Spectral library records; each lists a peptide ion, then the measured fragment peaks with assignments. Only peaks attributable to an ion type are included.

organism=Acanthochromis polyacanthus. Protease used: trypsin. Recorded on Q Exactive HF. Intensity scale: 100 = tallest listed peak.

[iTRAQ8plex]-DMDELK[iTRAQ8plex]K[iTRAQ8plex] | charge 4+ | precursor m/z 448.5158
102.0554(34) imm E
104.0531(44) imm M
305.2098(48) tag ion
420.2371(100) b1
442.3099(10) y2^2+
451.3150(90) y1
551.2786(17) b2
666.3049(52) b3
767.3499(10) a4
777.3360(3) b4-H2O
795.3492(41) b4
Estimated confidence: very strong

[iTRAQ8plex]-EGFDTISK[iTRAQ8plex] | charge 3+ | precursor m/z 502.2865
102.0553(4) imm E
305.2093(27) tag ion
320.1225(4) internal-GFD
406.2566(13) a1
434.2525(37) b1
451.3151(67) y1
491.2721(30) b2
538.3475(100) y2
610.3475(7) a3
638.3456(20) b3
753.3694(47) b4
836.4067(26) b5-H2O
854.4196(28) b5
Estimated confidence: very strong

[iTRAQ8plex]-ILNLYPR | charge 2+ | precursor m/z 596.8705
112.0871(21) imm R-NH3
136.0757(71) imm Y
158.0923(9) y1-NH3
175.1190(41) y1
228.1334(27) internal-LN
255.1449(100) y2-NH3
272.1714(53) y2
341.2183(32) internal-LNL
390.2993(9) a1
418.2080(19) y3-NH3
418.2945(64) b1
435.2335(18) y3
531.3777(19) b2
548.3206(7) y4
645.4272(46) b3
662.3618(24) y5
758.4954(31) b4
775.4454(84) y6
Estimated confidence: very strong

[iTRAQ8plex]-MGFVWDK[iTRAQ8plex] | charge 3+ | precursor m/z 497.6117
159.0914(100) imm W
305.2099(23) tag ion
436.2508(15) b1
451.3147(57) y1
493.2718(39) b2
566.3431(28) y2
612.3441(27) a3
640.3399(44) b3
711.4163(2) a4
739.4036(15) b4
752.4253(11) y3
Estimated confidence: very strong

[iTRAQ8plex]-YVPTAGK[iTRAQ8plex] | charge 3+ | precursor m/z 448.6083
136.0758(12) imm Y
305.2103(23) tag ion
440.2787(21) a1
451.3175(22) y1
468.2738(100) b1
508.3373(33) y2
539.3474(11) a2
567.3426(36) b2
579.3728(19) y3
680.4275(9) y4
759.4629(2) y5-H2O
777.4644(4) y5
Estimated confidence: very strong

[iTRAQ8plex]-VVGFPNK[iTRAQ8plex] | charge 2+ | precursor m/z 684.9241
305.2103(53) tag ion
376.2838(18) a1
404.2780(100) b1
451.3157(57) y1
503.3455(24) b2
560.3688(25) b3
565.3665(5) y2
662.4143(52) y3
689.4152(5) b4-H2O
707.4375(24) b4
809.4836(8) y4
866.5021(17) y5
918.5229(6) b6
965.5701(22) y6
Estimated confidence: very strong